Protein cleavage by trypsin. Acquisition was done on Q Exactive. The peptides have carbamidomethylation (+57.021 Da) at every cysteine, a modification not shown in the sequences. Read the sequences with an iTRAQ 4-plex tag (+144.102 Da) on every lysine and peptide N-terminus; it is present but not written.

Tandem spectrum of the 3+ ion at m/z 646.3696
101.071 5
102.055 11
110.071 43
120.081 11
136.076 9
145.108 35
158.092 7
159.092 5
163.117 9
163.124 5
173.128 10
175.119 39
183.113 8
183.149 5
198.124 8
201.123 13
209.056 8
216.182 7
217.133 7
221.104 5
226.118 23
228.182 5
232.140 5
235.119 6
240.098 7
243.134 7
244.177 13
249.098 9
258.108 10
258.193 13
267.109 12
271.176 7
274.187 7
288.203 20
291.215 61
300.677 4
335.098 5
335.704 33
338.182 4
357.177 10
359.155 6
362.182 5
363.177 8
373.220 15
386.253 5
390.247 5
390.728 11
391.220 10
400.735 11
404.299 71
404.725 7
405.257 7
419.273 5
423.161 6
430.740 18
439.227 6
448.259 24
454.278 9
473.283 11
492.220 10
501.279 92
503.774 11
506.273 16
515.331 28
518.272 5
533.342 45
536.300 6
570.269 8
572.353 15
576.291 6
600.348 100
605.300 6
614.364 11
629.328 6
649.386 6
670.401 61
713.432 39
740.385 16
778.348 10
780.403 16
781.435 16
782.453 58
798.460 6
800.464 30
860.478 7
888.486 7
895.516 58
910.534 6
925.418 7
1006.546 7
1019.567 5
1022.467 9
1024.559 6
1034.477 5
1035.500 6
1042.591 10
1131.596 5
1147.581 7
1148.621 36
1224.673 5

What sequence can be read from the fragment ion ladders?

With a charge of 3+, the precursor at m/z 646.3696 amounts to 1936.087 Da as a neutral molecule.

y ions read from the C-terminal end; the starting point is water plus a proton (19.018):
y1 291.215: +272.197 = K(+144.10)
y2 404.299: +113.084 = L/I
y3 533.342: +129.043 = E
y4 670.401: +137.059 = H
y5 798.460: +128.059 = Q
y6 895.516: +97.056 = P
y7 1024.559: +129.043 = E
y9 1224.673: +200.114 = a gap consistent with L/I + S, or T + V
Step from the last y ion to MH+: 712.42 = an unresolved gap

b ions in order from the N-terminus, measured from a proton (1.007):
b1 244.177: +243.170 = V with the terminal +144.10
b2 373.220: +129.043 = E
b3 501.279: +128.059 = Q
b4 600.348: +99.069 = V
b5 713.432: +113.084 = L/I
b6 800.464: +87.032 = S
b8 1042.591: +242.127 = a gap consistent with E + L/I

From b 800.464, y 1024.559 and the neutral mass: 113.08 = L/I

Sequence matched: VEQVLSLEPQHELK (theoretical mass 1936.087 Da). Caveat: nothing in these steps tells L from I.

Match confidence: near certain
Assignments: {"imm. Q": 101.071, "imm. E": 102.055, "imm. H": 110.071, "cleaved tag": 145.108, "int LS-CO": 173.128, "int LS-H2O": 183.113, "int PQ-CO": 198.124, "int LS": 201.123, "a1": 216.182, "int PQ": 226.118, "int EQ-H2O": 240.098, "int LE": 243.134, "b1": 244.177, "int HE-H2O": 249.098, "int EQ": 258.108, "int HE": 267.109, "y1-NH3": 274.187, "y1": 291.215, "y4++": 335.704, "int EQV": 357.177, "int PQH": 363.177, "b2": 373.220, "y5-H2O++": 390.728, "y5-NH3++": 391.220, "y2": 404.299, "y6++": 448.259, "a3": 473.283, "int EPQH": 492.220, "b3": 501.279, "y7-H2O++": 503.774, "y3-H2O": 515.331, "y3": 533.342, "a4": 572.353, "b4": 600.348, "y4": 670.401, "b5": 713.432, "y5-NH3": 781.435, "b6-H2O": 782.453, "y5": 798.460, "b6": 800.464, "y6": 895.516, "y7-H2O": 1006.546, "y7": 1024.559, "b8": 1042.591, "y9": 1224.673}